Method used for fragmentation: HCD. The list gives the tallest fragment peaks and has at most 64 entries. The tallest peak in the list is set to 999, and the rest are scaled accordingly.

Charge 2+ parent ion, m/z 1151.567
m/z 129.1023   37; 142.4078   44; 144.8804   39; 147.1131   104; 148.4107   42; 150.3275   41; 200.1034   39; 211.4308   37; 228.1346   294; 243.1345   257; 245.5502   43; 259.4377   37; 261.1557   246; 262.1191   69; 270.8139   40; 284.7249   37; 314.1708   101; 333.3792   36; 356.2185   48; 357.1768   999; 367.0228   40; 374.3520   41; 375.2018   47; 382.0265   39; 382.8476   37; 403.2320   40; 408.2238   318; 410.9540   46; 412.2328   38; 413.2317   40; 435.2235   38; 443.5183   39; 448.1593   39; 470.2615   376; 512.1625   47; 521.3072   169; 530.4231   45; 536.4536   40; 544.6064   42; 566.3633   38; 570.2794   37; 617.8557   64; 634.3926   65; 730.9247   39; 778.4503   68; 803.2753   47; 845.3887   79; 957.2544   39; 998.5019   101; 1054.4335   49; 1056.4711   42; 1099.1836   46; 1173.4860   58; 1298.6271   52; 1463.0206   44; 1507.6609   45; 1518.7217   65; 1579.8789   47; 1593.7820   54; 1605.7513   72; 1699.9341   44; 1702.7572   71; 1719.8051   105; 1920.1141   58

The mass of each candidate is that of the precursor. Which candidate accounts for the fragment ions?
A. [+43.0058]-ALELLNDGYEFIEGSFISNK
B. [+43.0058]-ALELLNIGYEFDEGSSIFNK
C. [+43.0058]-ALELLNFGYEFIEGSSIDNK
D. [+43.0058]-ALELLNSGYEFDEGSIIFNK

Answer: D
The number of matched b and y ions is 7 for A, 9 for B, 7 for C and 12 for D.

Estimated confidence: firm, 99%
Interpreted peaks:
| m/z | ion |
|---|---|
| 129.1023 | y1-H2O+ |
| 147.1131 | y1+ |
| 228.1346 | b2+ |
| 243.1345 | internal LE |
| 261.1557 | y2+ |
| 262.1191 | internal FN |
| 356.2185 | internal LEL |
| 357.1768 | b3+ |
| 375.2018 | internal IFN |
| 408.2238 | y3+ |
| 470.2615 | b4+ |
| 521.3072 | y4+ |
| 634.3926 | y5+ |
| 778.4503 | y7+ |
| 1298.6271 | y11+ |
| 1507.6609 | b13-NH3+ |
| 1518.7217 | y13+ |
| 1605.7513 | y14+ |
| 1702.7572 | y15-NH3+ |